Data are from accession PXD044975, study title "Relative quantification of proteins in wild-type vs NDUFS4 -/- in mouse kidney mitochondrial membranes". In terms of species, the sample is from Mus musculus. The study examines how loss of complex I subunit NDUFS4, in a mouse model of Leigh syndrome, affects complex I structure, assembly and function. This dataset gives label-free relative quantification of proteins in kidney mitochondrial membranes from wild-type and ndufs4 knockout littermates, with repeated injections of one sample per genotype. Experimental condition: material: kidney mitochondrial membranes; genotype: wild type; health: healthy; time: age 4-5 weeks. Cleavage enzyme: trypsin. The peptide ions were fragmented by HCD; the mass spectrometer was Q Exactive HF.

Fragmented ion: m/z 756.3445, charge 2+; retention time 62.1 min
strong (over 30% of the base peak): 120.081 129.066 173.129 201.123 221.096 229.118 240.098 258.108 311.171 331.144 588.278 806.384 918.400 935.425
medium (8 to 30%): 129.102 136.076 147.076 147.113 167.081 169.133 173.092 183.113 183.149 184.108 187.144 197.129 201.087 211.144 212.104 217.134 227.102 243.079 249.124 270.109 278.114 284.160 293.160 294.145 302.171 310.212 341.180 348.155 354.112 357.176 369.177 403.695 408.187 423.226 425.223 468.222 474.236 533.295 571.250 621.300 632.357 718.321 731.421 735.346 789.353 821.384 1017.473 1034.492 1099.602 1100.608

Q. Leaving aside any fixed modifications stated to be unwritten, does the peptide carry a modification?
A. No reportable modification.

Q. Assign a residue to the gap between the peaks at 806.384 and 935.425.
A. The gap equals 129.041 and corresponds to glutamate (E), which has a residue mass of 129.043.

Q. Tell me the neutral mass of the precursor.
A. 1510.674 Da; that is (m/z − 1.00728) times 2.

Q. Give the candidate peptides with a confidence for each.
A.
#1 NPVNYFAEVEQMA: high, 99%

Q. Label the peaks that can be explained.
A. 120.081 -> imm. F, 136.076 -> imm. Y, 184.108 -> a2, 212.104 -> b2, 221.096 -> y2, 293.160 -> b3-H2O, 294.145 -> b3-NH3, 311.171 -> b3, 331.144 -> y3-H2O, 348.155 -> internal-FAE, 357.176 -> internal-VEQ, 408.187 -> b4-NH3, 474.236 -> internal-PVNY, 571.250 -> b5-NH3, 588.278 -> b5, 621.300 -> internal-PVNYF, 718.321 -> b6-NH3, 735.346 -> b6, 789.353 -> b7-NH3, 806.384 -> b7, 918.400 -> b8-NH3, 935.425 -> b8, 1017.473 -> b9-NH3, 1034.492 -> b9

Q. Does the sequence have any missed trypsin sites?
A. No missed sites.

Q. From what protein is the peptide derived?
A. Catalase (Cat, P24270), residues 321 to 333.

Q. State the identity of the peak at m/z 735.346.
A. The ion b6 gives the peak at m/z 735.346; it corresponds to the first 6 residues (NPVNYF), charge 1+.

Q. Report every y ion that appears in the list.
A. y2.